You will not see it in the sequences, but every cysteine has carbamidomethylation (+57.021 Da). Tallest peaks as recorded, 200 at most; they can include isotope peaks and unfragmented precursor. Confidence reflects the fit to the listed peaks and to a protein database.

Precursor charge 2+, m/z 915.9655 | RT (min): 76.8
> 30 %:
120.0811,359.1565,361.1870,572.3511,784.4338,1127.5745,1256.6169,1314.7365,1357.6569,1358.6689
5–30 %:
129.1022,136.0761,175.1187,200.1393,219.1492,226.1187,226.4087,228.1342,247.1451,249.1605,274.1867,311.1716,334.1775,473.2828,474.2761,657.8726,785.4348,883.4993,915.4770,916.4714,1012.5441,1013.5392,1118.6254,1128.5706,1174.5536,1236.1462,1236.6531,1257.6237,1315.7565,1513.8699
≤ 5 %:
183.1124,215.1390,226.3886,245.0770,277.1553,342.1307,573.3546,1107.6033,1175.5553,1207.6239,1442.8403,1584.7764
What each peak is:
175.12 → y1
473.28 → y4
572.35 → y5
784.43 → y7
883.50 → y8
1012.54 → y9
1127.57 → y10
1256.62 → y11
1357.66 → y12
1584.78 → y14
247.15 → b2
361.19 → b3
474.28 → b4
219.15 → a2
200.14 → internal-NL-CO
215.14 → internal-LT
228.13 → internal-NL
245.08 → internal-ED
120.08 → immonium F
573.35 → y5 isotope
785.43 → y7 isotope
1013.54 → y9 isotope
1128.57 → y10 isotope
1257.62 → y11 isotope
1358.67 → y12 isotope
Putative IDs:
#1 FVNLTEDEVPDVGQLR: secure
Error: +0.3 ppm; Share of listed intensity explained: 66%; From protein: cysteine desulfurase (LOC101250891, A0A3Q7GQA6); Taxon: Solanum lycopersicum; Neutral mass: 1829.916 Da; Order taken from the database: F1-V2, P10-D11, G13-L15

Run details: The analysed material came from Solanum lycopersicum. The sample: strain: Micro-Tom; material: stamens from 10 mm floral buds. Digestion enzyme: trypsin. Spectrometer: Q Exactive.